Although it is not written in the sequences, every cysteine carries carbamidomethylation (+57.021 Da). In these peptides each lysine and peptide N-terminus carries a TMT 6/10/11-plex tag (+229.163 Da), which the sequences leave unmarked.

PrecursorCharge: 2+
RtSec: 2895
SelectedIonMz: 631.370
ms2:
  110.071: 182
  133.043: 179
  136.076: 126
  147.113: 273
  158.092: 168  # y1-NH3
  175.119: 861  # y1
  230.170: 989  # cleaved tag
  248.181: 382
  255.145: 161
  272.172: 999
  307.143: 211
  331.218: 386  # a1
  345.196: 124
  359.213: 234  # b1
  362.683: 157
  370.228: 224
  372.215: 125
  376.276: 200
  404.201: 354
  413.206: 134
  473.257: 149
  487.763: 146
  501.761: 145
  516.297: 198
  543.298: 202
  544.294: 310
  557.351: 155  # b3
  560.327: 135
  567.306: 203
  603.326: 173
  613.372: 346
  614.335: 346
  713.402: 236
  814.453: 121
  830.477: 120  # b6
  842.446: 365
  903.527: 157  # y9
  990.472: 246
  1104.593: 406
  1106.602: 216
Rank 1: EVVVSSVASR (fairly high, 90%)
Explained intensity: 28%; Bond coverage: 4 of 9; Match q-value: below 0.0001; Taxon: Homo sapiens; Residues whose order the peaks leave open: V4-S6, V7-S9

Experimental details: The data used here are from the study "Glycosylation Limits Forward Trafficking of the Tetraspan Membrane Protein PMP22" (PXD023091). Sample from Homo sapiens. The study asks how N-glycosylation and ER quality control factors limit plasma membrane trafficking of PMP22 and its Charcot-Marie-Tooth disease variants. Myc-tagged wild type, glycosylation-deficient N41Q and unstable L16P PMP22 were expressed in HEK293 cells and co-immunoprecipitated with anti-myc beads; interacting proteins were quantified by TMT 6-plex against mock (untagged) controls. For digestion, trypsin was used. Fragmentation method: HCD.